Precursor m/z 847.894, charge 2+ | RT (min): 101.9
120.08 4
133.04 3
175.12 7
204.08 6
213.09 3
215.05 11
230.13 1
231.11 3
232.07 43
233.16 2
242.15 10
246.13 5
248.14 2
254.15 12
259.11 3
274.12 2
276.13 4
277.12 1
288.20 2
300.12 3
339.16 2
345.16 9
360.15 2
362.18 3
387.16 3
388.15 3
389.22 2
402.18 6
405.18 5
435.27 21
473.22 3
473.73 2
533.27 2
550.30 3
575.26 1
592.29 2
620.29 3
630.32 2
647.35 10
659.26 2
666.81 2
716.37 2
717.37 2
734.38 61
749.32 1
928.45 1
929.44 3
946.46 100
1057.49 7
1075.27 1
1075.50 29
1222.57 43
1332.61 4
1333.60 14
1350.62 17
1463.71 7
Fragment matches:
y8: 946.46
y6: 734.38
b2: 232.07
y10: 1222.57
y9: 1075.50
y3: 435.27
y11: 1350.62
y11-NH3: 1333.60
y5: 647.35
internal IQ: 242.15
b3: 345.16
y12: 1463.71
y1: 175.12
y9-H2O: 1057.49
a2: 204.08
internal C(cam)IQ: 402.18
internal C(cam)I-CO: 246.13
internal QFE: 405.18
y11-H2O: 1332.61
internal QF: 276.13
immonium F: 120.08
b4: 473.22
b5: 620.29
internal QFE-H2O: 387.16
internal PDS: 300.12
y4: 550.30
y8-NH3: 929.44
internal PD: 213.09
immonium C(cam): 133.04
internal FE-H2O: 259.11
internal C(cam)I: 274.12
internal IQF: 389.22
y4-NH3: 533.27
internal PDF: 360.15
y5-NH3: 630.32
y2: 288.20
y8++: 473.73
internal QF-CO: 248.14
y11-H2O++: 666.81
a5: 592.29
internal PDSPDF: 659.26
y6-H2O: 716.37
b6: 749.32
internal FE: 277.12
y8-H2O: 928.45
Candidate: AC(cam)IQFEPDSPDFIR
Confidence: 0.99
Other contenders: n/a
Mods: carbamidomethylation on C2
Formula: C75H111N19O24S
Calculated monoisotopic mass: 1693.7770 Da
Explained intensity: 92%
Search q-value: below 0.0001
Measured neutral mass: 1693.773 Da
Residues whose order the peaks leave open: A1-C2, P7-D8

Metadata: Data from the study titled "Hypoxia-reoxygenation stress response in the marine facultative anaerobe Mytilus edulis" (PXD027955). Biological source: Mytilus edulis. Experimental condition: material: digestive gland mitochondria; extract: phosphoprotein enrichment; treatment: hypoxia-reoxygenation (10 min anoxia, 15 min reoxygenation). Cleavage enzyme: trypsin. The instrument was Q Exactive.